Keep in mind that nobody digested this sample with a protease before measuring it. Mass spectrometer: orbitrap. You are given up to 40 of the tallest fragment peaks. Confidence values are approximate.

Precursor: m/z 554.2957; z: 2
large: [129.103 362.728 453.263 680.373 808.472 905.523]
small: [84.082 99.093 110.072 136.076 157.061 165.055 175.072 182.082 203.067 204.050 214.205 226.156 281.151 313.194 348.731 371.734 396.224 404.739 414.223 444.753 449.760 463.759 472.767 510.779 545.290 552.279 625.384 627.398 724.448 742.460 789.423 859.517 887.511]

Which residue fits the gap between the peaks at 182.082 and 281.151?
They sit 99.069 apart, and that matches valine (V) (residue mass 99.068).

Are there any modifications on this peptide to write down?
The answer is no.

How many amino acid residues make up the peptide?
Length: 9 residues.

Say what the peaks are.
* 453.26 = y7++
* 680.37 = y5+
* 808.47 = y6+
* 905.52 = y7+
* 226.16 = internal PK
* 887.51 = y7-H2O+
* 404.74 = y6++
* 552.28 = y4+
* 182.08 = y1+
* 625.38 = internal PKKRD
* 175.07 = a2+
* 84.08 = Imm-K-NH3
* 203.07 = b2+
* 136.08 = Imm-Y
* 414.22 = b7++
* 724.45 = internal PKKRDV
* 463.76 = b8++
* 281.15 = y2+
* 444.75 = y7-NH3++
* 545.29 = parent-H2O++
* 510.78 = y8++
* 396.22 = y6-NH3++

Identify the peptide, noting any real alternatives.
SDPKKRDVY 0.99

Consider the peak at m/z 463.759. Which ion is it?
The signal at m/z 463.759 is annotated b8++: the first 8 residues (SDPKKRDV), charge 2+.